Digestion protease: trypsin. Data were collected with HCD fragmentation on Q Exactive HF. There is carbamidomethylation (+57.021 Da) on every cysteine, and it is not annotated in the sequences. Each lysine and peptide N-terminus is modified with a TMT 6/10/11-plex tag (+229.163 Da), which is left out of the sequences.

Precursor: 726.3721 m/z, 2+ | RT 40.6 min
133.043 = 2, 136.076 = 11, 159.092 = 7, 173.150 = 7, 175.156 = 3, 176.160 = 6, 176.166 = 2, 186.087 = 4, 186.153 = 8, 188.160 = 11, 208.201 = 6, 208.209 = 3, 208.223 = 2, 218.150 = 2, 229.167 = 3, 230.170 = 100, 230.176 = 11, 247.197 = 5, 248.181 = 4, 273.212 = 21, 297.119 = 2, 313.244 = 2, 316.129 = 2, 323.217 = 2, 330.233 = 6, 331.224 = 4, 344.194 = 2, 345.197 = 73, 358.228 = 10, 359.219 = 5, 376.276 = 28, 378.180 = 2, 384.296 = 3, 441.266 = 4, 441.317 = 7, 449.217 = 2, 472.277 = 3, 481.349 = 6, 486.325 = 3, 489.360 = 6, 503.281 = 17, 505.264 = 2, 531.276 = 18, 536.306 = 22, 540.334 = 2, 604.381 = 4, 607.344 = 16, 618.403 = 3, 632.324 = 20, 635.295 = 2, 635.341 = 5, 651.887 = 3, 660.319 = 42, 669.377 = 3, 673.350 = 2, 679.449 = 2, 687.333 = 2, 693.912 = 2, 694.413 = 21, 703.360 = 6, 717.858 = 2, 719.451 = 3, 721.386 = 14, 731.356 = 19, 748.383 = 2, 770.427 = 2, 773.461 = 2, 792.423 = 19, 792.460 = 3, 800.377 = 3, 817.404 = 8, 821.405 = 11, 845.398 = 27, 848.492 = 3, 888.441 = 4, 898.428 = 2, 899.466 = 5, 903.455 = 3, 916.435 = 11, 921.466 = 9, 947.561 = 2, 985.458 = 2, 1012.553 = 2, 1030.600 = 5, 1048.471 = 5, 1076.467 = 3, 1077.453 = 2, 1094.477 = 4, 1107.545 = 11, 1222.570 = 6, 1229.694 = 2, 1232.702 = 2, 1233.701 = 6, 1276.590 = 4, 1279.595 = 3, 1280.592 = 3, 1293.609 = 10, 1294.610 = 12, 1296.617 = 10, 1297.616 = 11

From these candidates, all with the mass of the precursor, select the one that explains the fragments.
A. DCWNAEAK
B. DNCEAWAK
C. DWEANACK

Choice C, DWEANACK.

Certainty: 99%
Identified fragments: 376.276 -> y1, 536.306 -> y2, 607.344 -> y3, 721.386 -> y4, 792.423 -> y5, 921.466 -> y6, 1107.545 -> y7, 345.197 -> b1, 531.276 -> b2, 660.319 -> b3, 731.356 -> b4, 845.398 -> b5, 916.435 -> b6, 1076.467 -> b7, 903.455 -> y6-H2O, 898.428 -> b6-H2O, 503.281 -> a2, 632.324 -> a3, 703.360 -> a4, 817.404 -> a5, 888.441 -> a6, 1048.471 -> a7, 717.858 -> prec-NH3++, 186.087 -> int(AN), 316.129 -> int(WE), 133.043 -> Imm-C(cam), 159.092 -> Imm-W, 230.170 -> tag ion